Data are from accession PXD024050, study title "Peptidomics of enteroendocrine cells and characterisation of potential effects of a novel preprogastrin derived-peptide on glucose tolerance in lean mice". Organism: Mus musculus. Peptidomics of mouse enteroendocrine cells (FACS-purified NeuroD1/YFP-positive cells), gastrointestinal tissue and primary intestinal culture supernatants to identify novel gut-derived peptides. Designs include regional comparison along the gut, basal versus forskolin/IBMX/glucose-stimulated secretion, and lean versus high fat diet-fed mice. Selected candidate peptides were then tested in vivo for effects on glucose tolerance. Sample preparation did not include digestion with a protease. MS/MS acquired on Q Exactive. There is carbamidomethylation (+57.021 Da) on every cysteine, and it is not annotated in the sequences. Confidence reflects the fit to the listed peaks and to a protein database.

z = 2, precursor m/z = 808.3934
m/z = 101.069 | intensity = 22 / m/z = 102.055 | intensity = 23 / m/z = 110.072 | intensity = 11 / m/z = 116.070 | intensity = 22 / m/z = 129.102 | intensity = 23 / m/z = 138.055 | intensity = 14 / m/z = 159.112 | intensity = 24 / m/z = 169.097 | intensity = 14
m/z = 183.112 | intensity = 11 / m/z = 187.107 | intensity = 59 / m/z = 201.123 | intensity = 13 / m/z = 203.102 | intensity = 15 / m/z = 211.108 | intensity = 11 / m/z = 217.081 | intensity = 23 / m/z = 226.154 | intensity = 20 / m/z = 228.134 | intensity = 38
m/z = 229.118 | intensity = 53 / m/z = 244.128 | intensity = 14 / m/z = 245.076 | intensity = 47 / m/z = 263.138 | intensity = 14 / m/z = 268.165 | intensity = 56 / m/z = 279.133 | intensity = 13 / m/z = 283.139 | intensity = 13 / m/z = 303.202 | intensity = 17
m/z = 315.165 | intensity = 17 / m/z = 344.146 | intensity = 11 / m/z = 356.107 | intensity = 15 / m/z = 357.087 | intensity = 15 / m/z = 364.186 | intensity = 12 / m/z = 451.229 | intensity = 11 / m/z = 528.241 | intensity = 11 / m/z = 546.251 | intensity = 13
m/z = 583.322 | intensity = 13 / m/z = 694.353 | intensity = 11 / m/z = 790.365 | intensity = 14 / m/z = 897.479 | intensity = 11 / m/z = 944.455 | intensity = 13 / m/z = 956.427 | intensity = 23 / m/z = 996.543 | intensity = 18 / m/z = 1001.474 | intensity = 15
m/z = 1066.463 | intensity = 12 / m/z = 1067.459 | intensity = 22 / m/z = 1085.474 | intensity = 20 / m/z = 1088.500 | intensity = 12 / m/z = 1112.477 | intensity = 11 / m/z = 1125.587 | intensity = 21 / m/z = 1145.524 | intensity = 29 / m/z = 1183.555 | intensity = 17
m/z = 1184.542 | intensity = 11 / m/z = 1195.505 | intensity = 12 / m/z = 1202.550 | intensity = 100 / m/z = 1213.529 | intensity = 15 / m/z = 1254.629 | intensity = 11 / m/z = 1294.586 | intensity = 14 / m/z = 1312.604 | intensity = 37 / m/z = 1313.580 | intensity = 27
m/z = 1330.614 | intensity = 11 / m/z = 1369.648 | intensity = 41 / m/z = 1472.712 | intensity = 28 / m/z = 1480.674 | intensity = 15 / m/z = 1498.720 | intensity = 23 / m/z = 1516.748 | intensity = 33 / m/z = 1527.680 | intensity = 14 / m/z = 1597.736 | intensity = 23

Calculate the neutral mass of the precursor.
Subtract 1.00728 from the m/z and multiply the result by 2: 1614.772 Da.

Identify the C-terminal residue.
Valine (V)

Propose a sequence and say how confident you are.
VSVQGGSGPKVEEDEV
Est. probability: 0.99

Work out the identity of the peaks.
944.455 [y8], 1001.474 [y9 +G], 1088.500 [y10 +S], 1145.524 [y11 +G], 1202.550 [y12 +G], 1330.614 [y13 +Q], 187.107 [b2 +VS], 897.479 [b10], 996.543 [b11 +V], 1125.587 [b12 +E], 1254.629 [b13 +E], 1369.648 [b14 +D], 229.118 [y2-H2O], 344.146 [y3-H2O], 1184.542 [y12-H2O], 1312.604 [y13-H2O], 1313.580 [y13-NH3], 169.097 [b2-H2O], 268.165 [b3-H2O], 1480.674 [b15-H2O], 159.112 [a2], 217.081 [internal-ED-CO], 226.154 [internal-PK], 228.134 [internal-VQ], 245.076 [internal-ED], 315.165 [internal-SVQ], 102.055 [Imm-E]

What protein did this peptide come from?
Diacylglycerol O-acyltransferase 1 (Dgat1, Q9Z2A7), residues 19 to 34.

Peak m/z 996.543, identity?
The peak at m/z 996.543 is assigned to b11, which represents the first 11 residues (VSVQGGSGPKV), charge 1+.

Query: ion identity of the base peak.
For m/z 1202.550, the assignment is y12: the last 12 residues (GGSGPKVEEDEV), charge 1+.